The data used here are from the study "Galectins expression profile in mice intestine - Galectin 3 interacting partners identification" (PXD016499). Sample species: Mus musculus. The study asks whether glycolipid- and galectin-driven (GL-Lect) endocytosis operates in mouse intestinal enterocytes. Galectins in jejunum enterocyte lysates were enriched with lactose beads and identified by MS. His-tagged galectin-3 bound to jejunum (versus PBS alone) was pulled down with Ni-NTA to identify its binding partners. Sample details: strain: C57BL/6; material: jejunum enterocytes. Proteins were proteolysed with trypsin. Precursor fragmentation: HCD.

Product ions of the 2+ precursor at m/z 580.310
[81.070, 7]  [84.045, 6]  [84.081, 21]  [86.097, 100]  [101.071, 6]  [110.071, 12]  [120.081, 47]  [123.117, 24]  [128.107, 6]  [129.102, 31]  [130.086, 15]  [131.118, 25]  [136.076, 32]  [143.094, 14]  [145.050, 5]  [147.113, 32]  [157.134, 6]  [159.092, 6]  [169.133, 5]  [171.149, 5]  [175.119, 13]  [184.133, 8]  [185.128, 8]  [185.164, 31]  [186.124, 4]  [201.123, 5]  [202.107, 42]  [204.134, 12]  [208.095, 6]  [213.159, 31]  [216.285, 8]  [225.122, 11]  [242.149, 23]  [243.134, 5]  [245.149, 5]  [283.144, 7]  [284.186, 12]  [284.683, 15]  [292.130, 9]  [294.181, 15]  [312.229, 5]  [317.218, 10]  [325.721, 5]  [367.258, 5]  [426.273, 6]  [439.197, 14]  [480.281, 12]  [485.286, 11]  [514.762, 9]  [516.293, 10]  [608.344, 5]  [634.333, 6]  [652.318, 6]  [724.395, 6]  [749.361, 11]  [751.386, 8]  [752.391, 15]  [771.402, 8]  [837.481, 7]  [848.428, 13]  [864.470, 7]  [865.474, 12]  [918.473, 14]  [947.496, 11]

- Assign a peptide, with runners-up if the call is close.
  IQFYQYLGK 0.99

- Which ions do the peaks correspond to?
  147.113	y1 +K
204.134	y2 +G
317.218	y3 +L
480.281	y4 +Y
608.344	y5 +Q
771.402	y6 +Y
918.473	y7 +F
242.149	b2 +IQ
129.102	y1-18
130.086	y1-17
186.124	y2-18
225.122	b2-17
439.197	internal QFY
84.045	imm Q-17
84.081	imm K-17
86.097	imm L/I
101.071	imm Q
120.081	imm F
136.076	imm Y

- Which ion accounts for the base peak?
  Ion: imm L/I. m/z: 86.097. Corresponds to the immonium ion of leucine or isoleucine.

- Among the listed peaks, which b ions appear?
  b2.

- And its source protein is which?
  Tyrosine-protein kinase STYK1 (Styk1, Q6J9G1), residues 170 to 178.

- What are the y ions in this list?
  y1, y2, y3, y4, y5, y6 and y7.